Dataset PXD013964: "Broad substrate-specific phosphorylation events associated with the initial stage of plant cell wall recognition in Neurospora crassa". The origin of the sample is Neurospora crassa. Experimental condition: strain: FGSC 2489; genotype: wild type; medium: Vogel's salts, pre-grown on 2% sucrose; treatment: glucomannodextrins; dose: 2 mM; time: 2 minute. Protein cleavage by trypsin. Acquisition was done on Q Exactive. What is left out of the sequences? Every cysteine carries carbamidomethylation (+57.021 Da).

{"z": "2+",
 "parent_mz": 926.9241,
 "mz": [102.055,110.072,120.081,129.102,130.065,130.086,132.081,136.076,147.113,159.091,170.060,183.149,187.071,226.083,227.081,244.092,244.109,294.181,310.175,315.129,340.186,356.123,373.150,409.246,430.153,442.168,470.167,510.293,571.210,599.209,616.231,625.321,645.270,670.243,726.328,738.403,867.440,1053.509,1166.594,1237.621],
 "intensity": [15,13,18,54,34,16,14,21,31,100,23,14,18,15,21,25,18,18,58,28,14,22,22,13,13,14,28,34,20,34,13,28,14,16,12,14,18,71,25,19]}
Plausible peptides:
1) WGENEAIGEEIDTVYK - high
Modifications: none; Chemical formula: C82H121N19O30; Theoretical neutral mass: 1851.8527 Da; Error: -10.3 ppm; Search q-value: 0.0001; Protein match: Acyl-CoA synthetase (NCU04380, Q7RZ92)
Labelled peaks:
102.055: E immonium
129.102: y1-H2O
130.086: y1-NH3
136.076: Y immonium
147.113: y1
159.091: W immonium
187.071: int(GE)
226.083: int(EN-H2O)
244.092: int(EN)
244.109: b2
310.175: y2
315.129: int(NEA)
373.150: b3
409.246: y3
470.167: b4-NH3
510.293: y4
599.209: b5-NH3
616.231: b5
625.321: y5
670.243: b6-NH3
738.403: y6
867.440: y7
1053.509: y9
1166.594: y10
1237.621: y11